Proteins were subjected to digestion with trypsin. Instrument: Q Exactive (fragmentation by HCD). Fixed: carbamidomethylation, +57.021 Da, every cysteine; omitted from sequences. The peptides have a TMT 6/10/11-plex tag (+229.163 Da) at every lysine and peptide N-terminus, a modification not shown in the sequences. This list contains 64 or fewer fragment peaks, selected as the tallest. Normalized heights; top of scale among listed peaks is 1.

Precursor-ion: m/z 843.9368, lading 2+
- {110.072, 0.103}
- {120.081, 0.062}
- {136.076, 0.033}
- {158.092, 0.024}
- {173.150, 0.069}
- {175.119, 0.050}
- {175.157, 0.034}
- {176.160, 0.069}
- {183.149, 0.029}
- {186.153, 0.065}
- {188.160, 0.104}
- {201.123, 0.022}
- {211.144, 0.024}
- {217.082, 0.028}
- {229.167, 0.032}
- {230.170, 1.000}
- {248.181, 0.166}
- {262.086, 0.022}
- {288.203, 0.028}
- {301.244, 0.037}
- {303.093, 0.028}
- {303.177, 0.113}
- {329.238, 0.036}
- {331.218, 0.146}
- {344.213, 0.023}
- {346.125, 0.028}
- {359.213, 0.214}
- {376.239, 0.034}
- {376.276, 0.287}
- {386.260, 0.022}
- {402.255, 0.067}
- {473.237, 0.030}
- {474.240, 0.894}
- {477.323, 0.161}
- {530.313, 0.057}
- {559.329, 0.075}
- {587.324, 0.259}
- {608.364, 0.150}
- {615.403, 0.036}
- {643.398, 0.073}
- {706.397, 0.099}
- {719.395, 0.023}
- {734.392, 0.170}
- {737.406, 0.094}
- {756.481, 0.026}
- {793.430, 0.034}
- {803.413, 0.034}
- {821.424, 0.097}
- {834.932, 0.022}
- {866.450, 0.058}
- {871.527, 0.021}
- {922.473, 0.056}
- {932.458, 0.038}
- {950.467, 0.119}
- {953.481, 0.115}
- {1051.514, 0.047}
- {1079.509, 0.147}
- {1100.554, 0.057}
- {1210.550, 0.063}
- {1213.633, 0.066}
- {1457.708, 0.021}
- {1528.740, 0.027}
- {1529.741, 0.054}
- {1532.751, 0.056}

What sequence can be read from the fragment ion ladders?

The precursor at m/z 843.9368 with charge 2+ has a neutral mass of 1685.859 Da.

Series: y; read from: C-terminus; start: water plus a proton (19.018):
y1 376.276: +357.258 = K(+229.16)
y2 477.323: +101.047 = T
y3 608.364: +131.041 = M
y4 737.406: +129.042 = E
y5 866.450: +129.044 = E
y6 953.481: +87.031 = S
y7 1100.554: +147.073 = F
y8 1213.633: +113.079 = L/I
Mass difference, last y ion to MH+: 473.23 = a mass that would fit D + E, or M(+15.99) + P, after taking off the terminal +229.16

We read the b series from the N-terminus, starting from a proton (1.007):
b1 359.213: +358.206 = E with the terminal +229.16
b2 474.240: +115.027 = maybe D
b3 587.324: +113.084 = L/I
b4 734.392: +147.068 = F
b5 821.424: +87.032 = S
b6 950.467: +129.043 = E
b7 1079.509: +129.042 = E
b8 1210.550: +131.041 = M
Subtracting water and the last b ion from MH+: 458.31 = a mass that would fit K(+229.16) + T

Reading, N- to C-terminus: E(115.027 Da)LFSEEMTK (unresolved stretches are given as masses). Mass does not tell L from I, so L stands for either.

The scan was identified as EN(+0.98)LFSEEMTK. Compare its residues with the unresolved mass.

The gap of 115.027 is N(+0.98), calculated 115.027.
Peptide mass: 1685.859 Da (calculated).

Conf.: confident, 99%
Peak annotations: 120.081 [imm F] | 217.082 [int(SE)] | 230.170 [whole tag] | 331.218 [a1] | 346.125 [int(SEE)] | 359.213 [b1] | 376.276 [y1] | 474.240 [b2] | 477.323 [y2] | 559.329 [a3] | 587.324 [b3] | 608.364 [y3] | 706.397 [a4] | 719.395 [y4-18] | 734.392 [b4] | 737.406 [y4] | 793.430 [a5] | 803.413 [b5-18] | 821.424 [b5] | 834.932 [p-18^2] | 866.450 [y5] | 922.473 [a6] | 932.458 [b6-18] | 950.467 [b6] | 953.481 [y6] | 1051.514 [a7] | 1079.509 [b7] | 1100.554 [y7] | 1210.550 [b8] | 1213.633 [y8]